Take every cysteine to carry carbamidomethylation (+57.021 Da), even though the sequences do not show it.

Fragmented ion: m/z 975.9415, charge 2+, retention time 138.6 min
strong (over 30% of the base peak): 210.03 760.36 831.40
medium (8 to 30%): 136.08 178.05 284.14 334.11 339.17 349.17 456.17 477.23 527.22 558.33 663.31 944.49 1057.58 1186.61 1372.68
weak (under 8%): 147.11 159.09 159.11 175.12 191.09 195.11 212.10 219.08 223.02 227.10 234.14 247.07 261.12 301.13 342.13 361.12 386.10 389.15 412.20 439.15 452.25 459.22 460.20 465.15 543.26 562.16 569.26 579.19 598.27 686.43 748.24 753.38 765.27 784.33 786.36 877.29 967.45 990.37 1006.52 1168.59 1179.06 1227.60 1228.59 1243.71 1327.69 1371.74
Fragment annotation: [(147.11, "y1"), (234.14, "y2"), (349.17, "y3"), (477.23, "y4"), (663.31, "y5"), (760.36, "y6"), (831.40, "y7"), (944.49, "y8"), (1057.58, "y9"), (1186.61, "y10"), (1372.68, "y11"), (219.08, "b2"), (334.11, "b3"), (465.15, "b4"), (579.19, "b5"), (765.27, "b6"), (459.22, "y4-H2O"), (460.20, "y4-NH3"), (1168.59, "y10-H2O"), (562.16, "b5-NH3"), (748.24, "b6-NH3"), (877.29, "b7-NH3"), (990.37, "b8-NH3"), (191.09, "a2"), (247.07, "internal MD"), (284.14, "internal PW"), (301.13, "internal NW"), (361.12, "internal DMN"), (412.20, "internal PWQ"), (527.22, "internal PWQD"), (543.26, "internal NWEI"), (159.09, "imm. W")]
Candidate sequences:
* SMDMNWEILAPWQDSK (almost certain, 99%)
Modified residues: none | Chemical formula: C86H127N21O27S2 | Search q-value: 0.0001

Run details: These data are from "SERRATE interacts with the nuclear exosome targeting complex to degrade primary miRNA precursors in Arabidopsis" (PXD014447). Origin (species): Arabidopsis thaliana. Co-immunoprecipitation with tagged NEXT complex subunits (ZCCHC8A, ZCCHC8B, RBM7) and SERRATE from Arabidopsis flowers was used to identify interaction partners, compared with control IPs in wild-type Col-0. The study tests whether SERRATE recruits the nuclear exosome targeting complex to degrade primary miRNA precursors. Digestion protease: trypsin. The instrument was Q Exactive.